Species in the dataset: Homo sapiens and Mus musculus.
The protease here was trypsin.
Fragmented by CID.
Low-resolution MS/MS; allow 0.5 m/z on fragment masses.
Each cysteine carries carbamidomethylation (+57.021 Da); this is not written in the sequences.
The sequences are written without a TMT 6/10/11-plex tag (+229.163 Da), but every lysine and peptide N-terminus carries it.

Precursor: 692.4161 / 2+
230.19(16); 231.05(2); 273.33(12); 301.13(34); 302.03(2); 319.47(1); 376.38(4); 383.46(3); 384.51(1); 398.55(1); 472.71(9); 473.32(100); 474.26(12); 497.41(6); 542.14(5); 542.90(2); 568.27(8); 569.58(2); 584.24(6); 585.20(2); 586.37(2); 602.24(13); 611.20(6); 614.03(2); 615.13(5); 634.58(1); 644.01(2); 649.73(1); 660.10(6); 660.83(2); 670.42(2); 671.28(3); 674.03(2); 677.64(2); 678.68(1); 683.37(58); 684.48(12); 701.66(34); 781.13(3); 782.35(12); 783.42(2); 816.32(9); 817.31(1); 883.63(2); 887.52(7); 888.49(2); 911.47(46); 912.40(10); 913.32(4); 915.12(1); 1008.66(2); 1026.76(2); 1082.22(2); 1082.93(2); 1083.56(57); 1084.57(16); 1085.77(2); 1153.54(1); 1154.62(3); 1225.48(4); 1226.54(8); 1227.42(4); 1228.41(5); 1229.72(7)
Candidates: {"APVADVEPK": "near certain"}
Modified residues: only the fixed ones
Theoretical neutral mass: 1382.8175 Da
Error: +0.1 ppm
Intensity explained: 66%
Bonds covered: 7 of 8
Protein's organism: Mus musculus
Order not fixed by the main ion series: P2-V3
Annotation:
273.33  a1
301.13  b1
376.38  y1
473.32  y2
474.26  y2 13C
497.41  b3
568.27  b4
584.24  y3-H2O
602.24  y3
701.66  y4
782.35  b6
783.42  b6 13C
816.32  y5
817.31  y5 13C
887.52  y6
888.49  y6 13C
911.47  b7
912.40  b7 13C
1008.66  b8
1083.56  y8
1084.57  y8 13C